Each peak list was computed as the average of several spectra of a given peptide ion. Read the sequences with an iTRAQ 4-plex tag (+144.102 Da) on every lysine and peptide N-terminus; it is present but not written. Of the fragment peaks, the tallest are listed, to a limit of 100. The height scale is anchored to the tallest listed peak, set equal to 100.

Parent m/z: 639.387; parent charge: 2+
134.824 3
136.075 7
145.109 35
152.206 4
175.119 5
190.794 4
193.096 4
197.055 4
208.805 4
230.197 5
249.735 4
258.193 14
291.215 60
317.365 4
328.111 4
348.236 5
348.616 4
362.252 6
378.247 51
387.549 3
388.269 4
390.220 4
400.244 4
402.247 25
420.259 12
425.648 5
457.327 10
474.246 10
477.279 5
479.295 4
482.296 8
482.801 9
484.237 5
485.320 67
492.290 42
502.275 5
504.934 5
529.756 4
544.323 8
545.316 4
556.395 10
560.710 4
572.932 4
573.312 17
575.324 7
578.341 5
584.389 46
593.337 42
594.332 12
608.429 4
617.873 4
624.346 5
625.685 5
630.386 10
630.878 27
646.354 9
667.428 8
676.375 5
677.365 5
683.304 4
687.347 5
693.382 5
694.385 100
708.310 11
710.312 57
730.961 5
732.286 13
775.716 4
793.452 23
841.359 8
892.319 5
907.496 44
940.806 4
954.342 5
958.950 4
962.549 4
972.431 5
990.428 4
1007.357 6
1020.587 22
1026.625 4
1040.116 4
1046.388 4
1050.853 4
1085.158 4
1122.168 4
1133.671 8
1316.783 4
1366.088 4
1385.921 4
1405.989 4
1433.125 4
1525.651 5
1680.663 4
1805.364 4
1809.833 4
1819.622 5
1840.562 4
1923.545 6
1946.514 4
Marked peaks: [(291.215, "y1"), (378.247, "y2"), (492.290, "y3"), (593.337, "y4"), (694.385, "y5"), (793.452, "y6"), (907.496, "y7"), (1020.587, "y8"), (258.193, "b1"), (485.320, "b3"), (584.389, "b4"), (575.324, "y4-H2O"), (676.375, "y5-H2O"), (677.365, "y5-NH3"), (667.428, "b5-H2O"), (230.197, "a1"), (457.327, "a3"), (556.395, "a4"), (630.386, "parent-H2O^2"), (630.878, "parent-NH3^2"), (145.109, "cleaved tag"), (594.332, "y4 iso1")]
Sequence: LINVTTNSK
Probability correct: 99%
Other possibilities: none
Modifications: only the fixed ones
Formula: C50[13C]6H100N14[15N]2O17
Backbone bonds with an ion: 8 of 8
Residues whose order the peaks leave open: none

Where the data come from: Sample source (organism): Plasmodium falciparum. Which fragmentation method? HCD.